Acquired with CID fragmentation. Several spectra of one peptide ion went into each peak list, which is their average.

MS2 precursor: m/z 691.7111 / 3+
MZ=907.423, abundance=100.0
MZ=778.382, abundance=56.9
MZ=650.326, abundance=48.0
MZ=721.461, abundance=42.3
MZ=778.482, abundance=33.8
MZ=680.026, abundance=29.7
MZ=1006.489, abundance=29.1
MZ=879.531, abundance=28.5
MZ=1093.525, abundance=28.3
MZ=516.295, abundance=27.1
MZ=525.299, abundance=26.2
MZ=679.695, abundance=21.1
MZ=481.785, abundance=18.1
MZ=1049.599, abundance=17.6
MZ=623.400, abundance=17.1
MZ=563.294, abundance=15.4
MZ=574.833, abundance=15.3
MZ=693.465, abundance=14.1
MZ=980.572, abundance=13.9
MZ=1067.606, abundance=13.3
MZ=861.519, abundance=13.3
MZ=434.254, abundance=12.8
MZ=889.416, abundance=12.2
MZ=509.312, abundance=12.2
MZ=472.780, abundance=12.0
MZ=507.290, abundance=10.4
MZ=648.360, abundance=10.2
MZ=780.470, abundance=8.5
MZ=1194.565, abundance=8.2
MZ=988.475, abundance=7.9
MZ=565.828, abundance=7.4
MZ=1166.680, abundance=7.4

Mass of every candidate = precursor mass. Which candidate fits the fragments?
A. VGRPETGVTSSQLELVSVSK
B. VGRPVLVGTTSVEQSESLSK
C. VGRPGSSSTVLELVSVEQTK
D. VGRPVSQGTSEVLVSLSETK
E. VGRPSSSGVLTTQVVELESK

Option B, VGRPVLVGTTSVEQSESLSK.

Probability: 0.99
Assignments: 434.254 y4, 563.294 y5, 650.326 y6, 778.382 y7, 907.423 y8, 1006.489 y9, 1093.525 y10, 1194.565 y11, 509.312 b5, 721.461 b7, 778.482 b8, 879.531 b9, 980.572 b10, 1067.606 b11, 1166.680 b12, 648.360 b13++, 889.416 y8-H2O, 988.475 y9-H2O, 861.519 b9-H2O, 481.785 b10-H2O++, 1049.599 b11-H2O, 525.299 b11-H2O++, 574.833 b12-H2O++, 693.465 a7